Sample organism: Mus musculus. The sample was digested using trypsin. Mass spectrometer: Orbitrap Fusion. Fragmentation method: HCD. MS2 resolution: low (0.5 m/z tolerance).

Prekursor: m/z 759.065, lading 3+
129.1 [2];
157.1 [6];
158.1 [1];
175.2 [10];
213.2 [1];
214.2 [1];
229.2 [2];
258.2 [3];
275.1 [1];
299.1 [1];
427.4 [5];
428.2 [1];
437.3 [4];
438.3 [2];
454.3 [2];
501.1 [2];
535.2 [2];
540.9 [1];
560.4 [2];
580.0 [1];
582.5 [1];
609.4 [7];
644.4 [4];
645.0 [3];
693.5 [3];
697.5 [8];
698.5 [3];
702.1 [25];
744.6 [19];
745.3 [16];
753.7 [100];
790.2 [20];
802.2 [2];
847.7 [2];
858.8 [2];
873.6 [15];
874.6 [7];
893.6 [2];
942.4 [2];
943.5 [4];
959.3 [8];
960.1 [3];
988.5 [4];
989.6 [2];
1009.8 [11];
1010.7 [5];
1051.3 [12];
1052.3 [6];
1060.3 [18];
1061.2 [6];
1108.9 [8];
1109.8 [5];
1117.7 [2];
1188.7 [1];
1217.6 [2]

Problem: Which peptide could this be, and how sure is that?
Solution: RTPVKDRFSAEDEALSNIAR
Estimated probability: 99%

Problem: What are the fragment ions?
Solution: 157.1 is y_1-H2O; 175.2 is y_1; 229.2 is y_2-NH3; 258.2 is b_2; 427.4 is b_7++; 560.4 is y_5; 582.5 is b_5; 644.4 is b_11++; 697.5 is b_6; 698.5 is b_6 iso1; 702.1 is b_12++; 744.6 is y_7; 790.2 is y_14++; 873.6 is y_8; 874.6 is y_8 iso1; 959.3 is b_17++; 988.5 is y_9; 989.6 is y_9 iso1; 1009.8 is y_18++; 1051.3 is b_19++ or y_19-H2O++; 1060.3 is y_19++; 1117.7 is y_10; 1188.7 is y_11